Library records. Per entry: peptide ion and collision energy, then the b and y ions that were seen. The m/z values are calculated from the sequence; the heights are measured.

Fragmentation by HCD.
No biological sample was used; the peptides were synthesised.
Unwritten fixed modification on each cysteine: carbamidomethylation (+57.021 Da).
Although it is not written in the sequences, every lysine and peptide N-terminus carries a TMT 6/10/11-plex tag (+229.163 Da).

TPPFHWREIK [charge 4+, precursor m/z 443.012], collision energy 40
331.218(100) <b(1)>|366.552(10) <y(6)^3+>
376.276(17) <y(1)>|387.755(5) <y(4)^2+>
405.229(2) <b(5)^2+>|428.271(5) <b(2)>
447.926(1) <y(8)^3+>|480.795(46) <y(5)^2+>
489.360(7) <y(2)>|549.325(53) <y(6)^2+>
618.402(7) <y(3)>|622.859(19) <y(7)^2+>
671.385(13) <y(8)^2+>|672.392(13) <b(4)>
719.911(1) <y(9)^2+>

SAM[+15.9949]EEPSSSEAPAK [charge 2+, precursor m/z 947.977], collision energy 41
317.202(24) <b(1)>|376.276(39) <y(1)>
388.239(30) <b(2)>|447.313(6) <y(2)>
535.275(4) <b(3)>|544.366(100) <y(3)>
615.403(35) <y(4)>|664.317(6) <b(4)>
744.445(8) <y(5)>|793.360(12) <b(5)>
831.477(9) <y(6)>|918.509(9) <y(7)>
1005.541(5) <y(8)>|1102.594(35) <y(9)>
1231.637(5) <y(10)>|1280.551(3) <b(10)>
1351.589(1) <b(11)>|1360.679(3) <y(11)>

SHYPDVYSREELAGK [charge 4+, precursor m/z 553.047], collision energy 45
227.634(8) <b(2)^2+>|309.166(2) <b(3)^2+>
317.202(65) <b(1)>|376.276(18) <y(1)>
415.206(5) <b(5)^2+>|433.297(30) <y(2)>
454.261(100) <b(2)>|504.334(28) <y(3)>
516.306(3) <y(7)^2+>|559.822(8) <y(8)^2+>
617.324(12) <b(3)>|617.418(11) <y(4)>
641.354(12) <y(9)^2+>|690.888(20) <y(10)^2+>
732.359(1) <b(10)^2+>|746.461(7) <y(5)>
748.401(17) <y(11)^2+>|796.928(9) <y(12)^2+>
829.404(3) <b(5)>|875.504(7) <y(6)>
878.459(2) <y(13)^2+>

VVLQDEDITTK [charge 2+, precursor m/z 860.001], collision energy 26
329.239(100) <b(1)>|376.276(39) <y(1)>
428.307(86) <b(2)>|477.323(30) <y(2)>
541.391(58) <b(3)>|578.371(44) <y(3)>
589.809(1) <y(8)^2+>|669.450(33) <b(4)>
691.455(68) <y(4)>|695.885(1) <y(10)^2+>
784.477(58) <b(5)>|806.482(19) <y(5)>
913.519(13) <b(6)>|935.525(46) <y(6)>
1028.546(51) <b(7)>|1050.552(26) <y(7)>
1141.630(15) <b(8)>|1178.610(25) <y(8)>
1242.678(9) <b(9)>|1291.694(32) <y(9)>
1343.726(4) <b(10)>|1390.763(34) <y(10)>

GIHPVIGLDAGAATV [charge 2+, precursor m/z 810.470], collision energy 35
110.071(1) <imm. H>|118.086(2) <y(1)>
219.134(18) <y(2)>|287.192(4) <b(1)>
290.171(2) <y(3)>|400.276(19) <b(2)>
452.284(69) <b(7)^2+>|508.826(19) <b(8)^2+>
537.335(93) <b(3)>|566.340(97) <b(9)^2+>
601.858(42) <b(10)^2+>|630.369(100) <b(11)^2+>
634.387(8) <b(4)>|665.888(29) <b(12)^2+>
701.406(5) <b(13)^2+>|733.456(34) <b(5)>
751.930(1) <b(14)^2+>|846.540(15) <b(6)>
903.561(8) <b(7)>|1016.645(5) <b(8)>
1131.672(11) <b(9)>|1202.709(3) <b(10)>
1259.731(4) <b(11)>|1330.768(3) <b(12)>
1401.805(1) <b(13)>

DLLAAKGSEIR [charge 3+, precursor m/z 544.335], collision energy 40
175.119(62) <y(1)>|288.203(100) <y(2)>
345.197(42) <b(1)>|417.246(2) <y(3)>
458.281(29) <b(2)>|459.782(3) <y(6)^2+>
495.301(6) <y(7)^2+>|504.278(2) <y(4)>
530.819(12) <y(8)^2+>|535.852(17) <b(6)^2+>
561.299(10) <y(5)>|564.363(13) <b(7)^2+>
571.365(28) <b(3)>|587.361(11) <y(9)^2+>
607.879(23) <b(8)^2+>|642.402(21) <b(4)>
643.903(29) <y(10)^2+>|672.400(76) <b(9)^2+>
713.440(9) <b(5)>|728.942(19) <b(10)^2+>
918.557(1) <y(6)>|989.594(2) <y(7)>
1060.631(4) <y(8)>

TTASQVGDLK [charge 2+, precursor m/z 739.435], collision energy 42
331.218(56) <b(1)>|376.276(54) <y(1)>
432.266(43) <b(2)>|489.360(100) <y(2)>
503.303(41) <b(3)>|590.335(38) <b(4)>
604.387(11) <y(3)>|661.408(33) <y(4)>
718.393(45) <b(5)>|760.477(16) <y(5)>
817.462(16) <b(6)>|874.483(5) <b(7)>
888.535(4) <y(6)>|975.567(6) <y(7)>
989.510(28) <b(8)>|1046.604(4) <y(8)>
1102.594(5) <b(9)>|1147.652(4) <y(9)>

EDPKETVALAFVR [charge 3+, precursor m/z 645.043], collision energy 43
175.119(62) <y(1)>|274.187(6) <y(2)>
359.213(29) <b(1)>|421.256(4) <y(3)>
464.779(8) <b(4)^2+>|474.240(100) <b(2)>
492.293(6) <y(4)>|529.300(15) <b(5)^2+>
579.824(18) <b(6)^2+>|605.377(4) <y(5)>
629.358(20) <b(7)^2+>|664.877(22) <b(8)^2+>
676.414(8) <y(6)>|721.419(6) <b(9)^2+>
730.445(9) <y(11)^2+>|756.937(1) <b(10)^2+>
775.482(5) <y(7)>|876.530(12) <y(8)>
1005.573(7) <y(9)>|1158.641(1) <b(6)>
1257.709(2) <b(7)>

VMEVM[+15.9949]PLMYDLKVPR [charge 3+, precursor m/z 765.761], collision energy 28
175.119(14) <y(1)>|272.172(21) <y(2)>
329.239(36) <b(1)>|371.240(7) <y(3)>
421.295(100) <y(5)^2+>|460.279(14) <b(2)>
560.340(7) <y(7)^2+>|589.322(43) <b(3)>
688.390(57) <b(4)>|730.928(29) <y(10)^2+>
835.426(29) <b(5)>|841.582(14) <y(5)>
956.609(14) <y(6)>|984.022(7) <y(14)^2+>
1119.672(21) <y(7)>|1250.713(14) <y(8)>
1460.850(14) <y(10)>